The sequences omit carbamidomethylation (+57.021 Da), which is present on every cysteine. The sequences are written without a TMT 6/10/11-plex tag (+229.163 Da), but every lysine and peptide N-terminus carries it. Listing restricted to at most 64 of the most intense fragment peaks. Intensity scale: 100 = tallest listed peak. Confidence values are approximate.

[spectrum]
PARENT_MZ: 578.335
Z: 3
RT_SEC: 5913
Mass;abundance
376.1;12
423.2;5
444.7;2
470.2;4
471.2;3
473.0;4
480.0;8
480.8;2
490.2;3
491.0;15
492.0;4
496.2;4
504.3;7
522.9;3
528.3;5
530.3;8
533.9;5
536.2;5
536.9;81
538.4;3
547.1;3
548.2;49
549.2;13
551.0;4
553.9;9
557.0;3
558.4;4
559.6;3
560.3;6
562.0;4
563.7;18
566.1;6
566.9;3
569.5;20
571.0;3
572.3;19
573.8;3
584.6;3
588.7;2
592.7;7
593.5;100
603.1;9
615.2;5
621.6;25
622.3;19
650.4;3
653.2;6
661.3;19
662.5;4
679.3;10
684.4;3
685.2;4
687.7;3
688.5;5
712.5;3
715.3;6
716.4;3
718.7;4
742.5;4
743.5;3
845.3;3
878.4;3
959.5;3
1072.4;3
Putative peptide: SETAQVNLLGDK (confidence 99%)
Monoisotopic mass: 1731.9773 Da | Bond coverage: 7 of 11 | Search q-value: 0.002 | Source protein: Peptide-N(4)-(N-acetyl-beta-glucosaminyl)asparagine amidase (Ngly1, Q9JI78) | Order taken from the database: S1-T3, A4-V6
Peak annotations: 376.1 is y1 +K, 491.0 is y2 +D, 548.2 is y3 +G, 661.3 is y4 +L, 444.7 is y6++ +NL, 547.1 is b3 +SET, 845.3 is b6 +AQV, 959.5 is b7 +N, 1072.4 is b8 +L, 536.9 is b8++, 593.5 is b9++ +L, 621.6 is b10++ +G, 679.3 is b11++ +D, 572.3 is p-H2O+++, 492.0 is y2 isotope, 549.2 is y3 isotope, 662.5 is y4 isotope

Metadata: Organisms in this study: Homo sapiens and Mus musculus. Sample conditions: material: hippocampus; tmt channels: Ubqln2 knockout and wild type littermates mixed; method: TMT10-plex SPS-MS3, Orbitrap Fusion; fraction: 5. Protease used: trypsin. Fragmentation = CID. MS2 resolution: low (0.5 m/z tolerance).